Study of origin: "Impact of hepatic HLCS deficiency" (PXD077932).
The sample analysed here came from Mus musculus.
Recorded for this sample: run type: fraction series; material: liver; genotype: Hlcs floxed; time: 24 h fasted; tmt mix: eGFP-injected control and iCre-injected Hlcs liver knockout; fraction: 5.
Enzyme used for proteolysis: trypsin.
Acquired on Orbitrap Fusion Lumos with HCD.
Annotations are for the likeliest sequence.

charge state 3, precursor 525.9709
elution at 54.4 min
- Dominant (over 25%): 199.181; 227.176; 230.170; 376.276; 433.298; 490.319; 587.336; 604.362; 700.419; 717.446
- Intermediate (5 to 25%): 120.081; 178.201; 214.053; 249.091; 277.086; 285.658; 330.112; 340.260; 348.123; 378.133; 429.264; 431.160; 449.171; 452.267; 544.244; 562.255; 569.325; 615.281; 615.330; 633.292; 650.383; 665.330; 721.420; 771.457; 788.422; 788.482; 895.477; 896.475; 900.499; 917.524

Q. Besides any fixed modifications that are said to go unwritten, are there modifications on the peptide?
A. Reportable modification: yes; oxidation on M6 and a TMT 6/10/11-plex tag on K13.

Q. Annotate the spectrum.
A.
- 376.276: y1+
- 433.298: y2+
- 490.319: y3+
- 604.362: y4+
- 717.446: y5+
- 788.482: y6+
- 917.524: y7+
- 227.176: b2+
- 340.260: b3+
- 788.422: b7+
- 587.336: y4-NH3+
- 700.419: y5-NH3+
- 771.457: y6-NH3+
- 900.499: y7-NH3+
- 199.181: a2+
- 249.091: internal TM[+15.9949]
- 277.086: internal M[+15.9949]E
- 330.112: internal M[+15.9949]EA-H2O
- 348.123: internal M[+15.9949]EA
- 378.133: internal TM[+15.9949]E
- 449.171: internal ATM[+15.9949]E
- 230.170: intact tag

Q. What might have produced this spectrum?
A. LLLATM[+15.9949]EALNGGK[+229.1629] [near certain]

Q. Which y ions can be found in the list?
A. y1, y2, y3, y4, y5, y6 and y7.

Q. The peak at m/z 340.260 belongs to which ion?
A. What appears at m/z 340.260 is b3+, namely the first 3 residues (LLL), charge 1+.

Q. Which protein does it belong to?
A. Aldehyde dehydrogenase 1A1 (Aldh1a1, P24549), residues 101 to 113.